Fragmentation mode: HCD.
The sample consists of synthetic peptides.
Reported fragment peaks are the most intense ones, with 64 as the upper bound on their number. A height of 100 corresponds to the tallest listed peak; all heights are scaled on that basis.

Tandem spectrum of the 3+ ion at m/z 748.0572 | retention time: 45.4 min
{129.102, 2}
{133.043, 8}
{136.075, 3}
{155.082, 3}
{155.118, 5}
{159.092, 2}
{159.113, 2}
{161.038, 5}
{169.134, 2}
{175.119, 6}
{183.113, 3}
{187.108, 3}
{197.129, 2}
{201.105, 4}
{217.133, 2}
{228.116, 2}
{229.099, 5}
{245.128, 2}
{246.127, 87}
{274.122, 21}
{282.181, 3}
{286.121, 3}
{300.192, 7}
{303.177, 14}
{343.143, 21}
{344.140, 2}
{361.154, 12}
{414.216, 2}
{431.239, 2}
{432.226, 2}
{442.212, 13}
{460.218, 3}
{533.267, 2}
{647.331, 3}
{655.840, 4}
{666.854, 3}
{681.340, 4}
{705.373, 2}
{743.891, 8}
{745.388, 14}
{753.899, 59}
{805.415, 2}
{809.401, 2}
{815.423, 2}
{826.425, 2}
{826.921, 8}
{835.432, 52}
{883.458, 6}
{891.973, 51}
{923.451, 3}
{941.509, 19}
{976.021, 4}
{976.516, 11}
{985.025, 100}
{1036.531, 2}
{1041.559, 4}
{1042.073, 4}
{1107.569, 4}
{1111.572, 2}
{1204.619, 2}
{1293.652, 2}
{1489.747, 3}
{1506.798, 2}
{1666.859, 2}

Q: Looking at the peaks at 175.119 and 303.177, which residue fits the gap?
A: Observed difference: 128.058. Matching residue: glutamine (Q). Residue mass: 128.059.

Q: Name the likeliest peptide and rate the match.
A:
#1 C[+57.0215]ISVLYPVWALNHRTEQR (near certain, 99%)

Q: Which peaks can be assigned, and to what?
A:
mz,ion
175.12,y1
303.18,y2
533.27,y4
826.43,y6
655.84,y10^2
705.37,y11^2
1506.80,y12
753.90,y12^2
835.43,y13^2
891.97,y14^2
941.51,y15^2
985.03,y16^2
1041.56,y17^2
274.12,b2
361.15,b3
460.22,b4
809.40,y6-NH3
923.45,y7-NH3
1036.53,y8-NH3
1107.57,y9-NH3
1293.65,y10-NH3
647.33,y10-NH3^2
745.39,y12-NH3^2
826.92,y13-NH3^2
883.46,y14-NH3^2
976.02,y16-H2O^2
976.52,y16-NH3^2
343.14,b3-H2O
442.21,b4-H2O
133.04,a1
246.13,a2
432.23,a4
159.11,SV-CO internal
169.13,PV-CO internal
187.11,SV internal
197.13,PV internal
282.18,ISV-H2O internal
300.19,ISV internal
136.08,imm(Y)
159.09,imm(W)

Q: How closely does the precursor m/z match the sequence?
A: Compared with the calculated m/z (748.0565), the error amounts to +0.9 ppm.